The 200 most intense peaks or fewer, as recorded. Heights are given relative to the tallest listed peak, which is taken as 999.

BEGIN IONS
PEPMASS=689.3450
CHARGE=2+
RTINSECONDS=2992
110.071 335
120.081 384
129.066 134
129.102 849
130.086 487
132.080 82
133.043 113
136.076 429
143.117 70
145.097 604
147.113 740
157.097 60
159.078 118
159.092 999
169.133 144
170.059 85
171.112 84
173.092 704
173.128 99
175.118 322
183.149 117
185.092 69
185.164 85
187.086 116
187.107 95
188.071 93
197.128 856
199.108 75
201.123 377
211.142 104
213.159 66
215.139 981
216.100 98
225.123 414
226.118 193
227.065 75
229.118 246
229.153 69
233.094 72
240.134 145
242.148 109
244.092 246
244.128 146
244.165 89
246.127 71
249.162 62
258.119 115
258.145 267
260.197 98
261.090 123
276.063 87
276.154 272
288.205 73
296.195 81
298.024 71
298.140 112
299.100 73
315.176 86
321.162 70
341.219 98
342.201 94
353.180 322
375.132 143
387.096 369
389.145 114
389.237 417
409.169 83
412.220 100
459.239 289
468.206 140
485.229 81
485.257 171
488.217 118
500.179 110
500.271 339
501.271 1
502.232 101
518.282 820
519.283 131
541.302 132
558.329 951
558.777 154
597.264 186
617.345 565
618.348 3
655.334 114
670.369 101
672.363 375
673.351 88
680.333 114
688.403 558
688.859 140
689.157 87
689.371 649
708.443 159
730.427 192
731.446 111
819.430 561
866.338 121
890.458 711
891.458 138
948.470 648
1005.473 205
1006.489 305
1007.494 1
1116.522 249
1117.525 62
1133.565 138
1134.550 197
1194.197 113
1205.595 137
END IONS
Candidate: TAAWEFNPSNIK
Assignment confidence: 0.99
Close rivals: none found
Formula: C63H92N16O19
Calculated monoisotopic mass: 1376.6725 Da
Explained intensity: 35%
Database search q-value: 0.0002
Source protein: H(+)-transporting two-sector ATPase (551093, A0A7M7II03)
Species: Apis mellifera
Fragment matches:
m/z 159.092: imm(W)
m/z 558.329: y5
m/z 129.102: y1-H2O
m/z 147.113: y1
m/z 173.092: b2
m/z 948.470: y8
m/z 145.097: a2
m/z 819.430: y7
m/z 130.086: y1-NH3
m/z 120.081: imm(F)
m/z 672.363: y6
m/z 1116.522: y9-H2O
m/z 1134.550: y9
m/z 226.118: b3-H2O
m/z 558.777: y9-H2O²⁺
m/z 244.128: b3
m/z 1205.595: y10
m/z 541.302: y5-NH3
m/z 655.334: y6-NH3
m/z 680.333: precursor-H2O²⁺
m/z 412.220: internal PSNI
m/z 260.197: y2
m/z 1117.525: y9-H2O M+1

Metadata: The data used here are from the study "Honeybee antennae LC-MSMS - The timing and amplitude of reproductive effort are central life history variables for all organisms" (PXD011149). The sample was obtained from Apis mellifera. The study asks why honey bees selected for royal jelly production raise far more queens, focusing on sensory differences in nurse bees. Antennal proteomes of nurse bees from unselected Italian bees and royal jelly bees (3 colonies each) were compared by label-free quantification. The enzyme used for digestion was trypsin. The instrument used was Q Exactive.